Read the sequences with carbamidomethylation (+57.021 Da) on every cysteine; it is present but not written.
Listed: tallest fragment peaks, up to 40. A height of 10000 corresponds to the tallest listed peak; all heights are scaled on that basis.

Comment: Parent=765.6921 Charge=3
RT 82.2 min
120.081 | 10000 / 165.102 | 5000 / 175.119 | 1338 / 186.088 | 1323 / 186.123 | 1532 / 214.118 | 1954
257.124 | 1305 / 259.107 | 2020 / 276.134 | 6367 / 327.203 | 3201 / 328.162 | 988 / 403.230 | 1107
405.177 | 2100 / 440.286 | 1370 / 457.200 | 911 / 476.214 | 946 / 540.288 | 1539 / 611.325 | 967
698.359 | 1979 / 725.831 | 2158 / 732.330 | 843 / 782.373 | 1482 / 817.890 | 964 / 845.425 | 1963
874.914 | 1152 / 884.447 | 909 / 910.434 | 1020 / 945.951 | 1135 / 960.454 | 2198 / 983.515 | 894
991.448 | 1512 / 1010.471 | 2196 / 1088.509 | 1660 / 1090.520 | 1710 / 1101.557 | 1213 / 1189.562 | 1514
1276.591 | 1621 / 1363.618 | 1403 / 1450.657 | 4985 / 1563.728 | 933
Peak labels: 120.081 Imm-F; 175.119 y1; 186.088 int(AN); 257.124 int(AAN); 259.107 b2-NH3; 276.134 b2; 328.162 int(AANA); 403.230 y3; 405.177 b3; 476.214 b4; 540.288 y4; 611.325 y5; 698.359 y6; 725.831 y13 2+; 732.330 b7; 782.373 y14 2+; 817.890 y15 2+; 874.914 y16 2+; 910.434 y17 2+; 945.951 y18 2+; 960.454 y8; 1010.471 y19 2+; 1088.509 y9; 1189.562 y10; 1276.591 y11; 1363.618 y12; 1563.728 y14
Interpretation: FQEAANAISSSTQDFSAHLDR
Match confidence: 0.99
PTMs: none
Formula: C97H147N29O36
Error: -0.8 ppm
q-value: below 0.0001
Neutral mass: 2294.054 Da
Residues whose order the peaks leave open: F1-Q2, D14-F15, L19-D20

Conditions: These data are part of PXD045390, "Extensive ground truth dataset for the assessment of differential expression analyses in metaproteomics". Protein digestion was performed with trypsin. Fragmentation by HCD; spectra measured on Orbitrap Exploris 480.